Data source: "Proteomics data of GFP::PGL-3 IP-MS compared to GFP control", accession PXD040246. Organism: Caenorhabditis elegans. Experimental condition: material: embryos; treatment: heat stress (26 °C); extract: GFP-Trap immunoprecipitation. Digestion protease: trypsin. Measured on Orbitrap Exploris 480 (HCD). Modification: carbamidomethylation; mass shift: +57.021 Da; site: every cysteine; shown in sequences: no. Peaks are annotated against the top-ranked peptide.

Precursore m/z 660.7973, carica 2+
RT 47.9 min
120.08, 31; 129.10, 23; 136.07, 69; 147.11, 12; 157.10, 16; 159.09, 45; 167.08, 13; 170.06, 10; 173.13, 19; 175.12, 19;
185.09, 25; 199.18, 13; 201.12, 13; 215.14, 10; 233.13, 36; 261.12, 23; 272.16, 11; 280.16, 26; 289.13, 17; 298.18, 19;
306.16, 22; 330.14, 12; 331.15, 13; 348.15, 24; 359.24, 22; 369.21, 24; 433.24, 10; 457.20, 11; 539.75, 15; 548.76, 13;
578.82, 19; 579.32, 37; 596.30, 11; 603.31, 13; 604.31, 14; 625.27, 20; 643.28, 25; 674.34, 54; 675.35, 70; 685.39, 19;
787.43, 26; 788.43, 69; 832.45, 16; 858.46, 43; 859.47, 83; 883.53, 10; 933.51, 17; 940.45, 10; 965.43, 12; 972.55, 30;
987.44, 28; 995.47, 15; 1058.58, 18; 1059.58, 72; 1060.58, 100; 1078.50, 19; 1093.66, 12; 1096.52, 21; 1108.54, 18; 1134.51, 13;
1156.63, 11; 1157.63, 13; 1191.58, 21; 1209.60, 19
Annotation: 120.08 = immonium F; 129.10 = y1-H2O; 136.07 = immonium Y; 147.11 = y1; 159.09 = immonium W; 306.16 = a2; 987.44 = y8; 1134.51 = y9
Putative peptide: WFADYFNTEK (strong)
Matched intensity: 15%
From protein: Small ribosomal subunit protein mS31 (mrps-31, Q09261)
Position in protein: 355-364
Organism: Caenorhabditis elegans
Observed mass: 1319.580 Da